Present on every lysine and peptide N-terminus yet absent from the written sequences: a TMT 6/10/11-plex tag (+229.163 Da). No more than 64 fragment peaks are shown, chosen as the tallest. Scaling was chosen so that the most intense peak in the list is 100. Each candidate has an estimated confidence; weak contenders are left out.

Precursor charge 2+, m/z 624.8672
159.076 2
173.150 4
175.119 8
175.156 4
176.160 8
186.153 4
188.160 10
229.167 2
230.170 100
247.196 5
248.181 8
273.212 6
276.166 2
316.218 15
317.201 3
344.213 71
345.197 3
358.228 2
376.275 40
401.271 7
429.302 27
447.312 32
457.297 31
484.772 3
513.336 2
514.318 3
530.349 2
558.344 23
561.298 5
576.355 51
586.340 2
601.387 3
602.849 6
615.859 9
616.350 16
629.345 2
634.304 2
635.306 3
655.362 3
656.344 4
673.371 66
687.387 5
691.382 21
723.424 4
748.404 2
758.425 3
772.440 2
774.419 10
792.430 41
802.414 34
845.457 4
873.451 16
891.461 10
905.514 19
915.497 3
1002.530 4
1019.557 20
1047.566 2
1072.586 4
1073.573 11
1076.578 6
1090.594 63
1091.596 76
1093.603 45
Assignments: y1 376.275, y2 447.312, y3 576.355, y4 691.382, y5 792.430, y6 905.514, b1 344.213, b2 457.297, b3 558.344, b4 673.371, b5 802.414, b6 873.451, y5-H2O 774.419, b4-H2O 655.362, b4-NH3 656.344, a1 316.218, a2 429.302, a3 530.349, a6 845.457, prec-H2O++ 615.859, prec-NH3++ 616.350, intact tag 230.170
Putative peptide: NITDEAK
Reliability: 90%
Alternative assignments: none
Elemental formula: C48[13C]8H95N11[15N]2O18
Mass error: +5.7 ppm
Share of listed intensity explained: 63%
Cleavages seen: 6 of 6
Order taken from the database: none
Likely also present: SVVGDAVSER/2 at m/z 624.34, with y1 175.119, y5 561.298, b5 687.387, b6 758.425, b9 1073.573

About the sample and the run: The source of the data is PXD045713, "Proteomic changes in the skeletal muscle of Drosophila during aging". Species of origin: Drosophila melanogaster. Experimental condition: run type: fraction series; strain: w1118; material: thorax (skeletal muscle), male; mixed conditions: age 1 week and 8 weeks; fraction: 7. Proteins were proteolysed with trypsin. Tandem mass spectra were obtained on Orbitrap Fusion by means of HCD fragmentation.